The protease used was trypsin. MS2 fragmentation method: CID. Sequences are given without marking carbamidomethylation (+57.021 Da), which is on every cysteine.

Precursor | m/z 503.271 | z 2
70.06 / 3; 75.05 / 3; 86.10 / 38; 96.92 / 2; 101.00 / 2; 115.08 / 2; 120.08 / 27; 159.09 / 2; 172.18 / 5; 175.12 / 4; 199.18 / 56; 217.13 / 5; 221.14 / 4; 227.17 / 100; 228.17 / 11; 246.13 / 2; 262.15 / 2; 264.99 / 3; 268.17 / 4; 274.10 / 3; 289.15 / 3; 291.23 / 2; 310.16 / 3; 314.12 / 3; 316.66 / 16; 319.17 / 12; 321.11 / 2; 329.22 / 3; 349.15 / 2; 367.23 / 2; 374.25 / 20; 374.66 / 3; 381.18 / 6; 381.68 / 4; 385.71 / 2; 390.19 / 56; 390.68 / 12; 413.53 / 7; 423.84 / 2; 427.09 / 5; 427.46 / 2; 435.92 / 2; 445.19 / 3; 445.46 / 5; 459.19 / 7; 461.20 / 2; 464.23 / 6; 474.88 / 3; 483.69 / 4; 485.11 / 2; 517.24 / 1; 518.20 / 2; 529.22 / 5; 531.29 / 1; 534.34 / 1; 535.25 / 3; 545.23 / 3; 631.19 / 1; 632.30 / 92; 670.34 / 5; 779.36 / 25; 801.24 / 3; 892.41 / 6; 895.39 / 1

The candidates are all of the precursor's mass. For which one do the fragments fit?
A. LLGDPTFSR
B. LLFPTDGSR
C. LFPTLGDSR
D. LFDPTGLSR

B - LLFPTDGSR.

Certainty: almost certain
Peak labels:
175.12 → y1 +R
262.15 → y2 +S
319.17 → y3 +G
535.25 → y5 +TD
632.30 → y6 +P
316.66 → y6^2
779.36 → y7 +F
390.19 → y7^2
227.17 → b2 +LL
374.25 → b3 +F
517.24 → y5-H2O
381.18 → y7-H2O^2
199.18 → a2
274.10 → int TDG
461.20 → int FPTD
70.06 → immonium P
86.10 → immonium L/I
120.08 → immonium F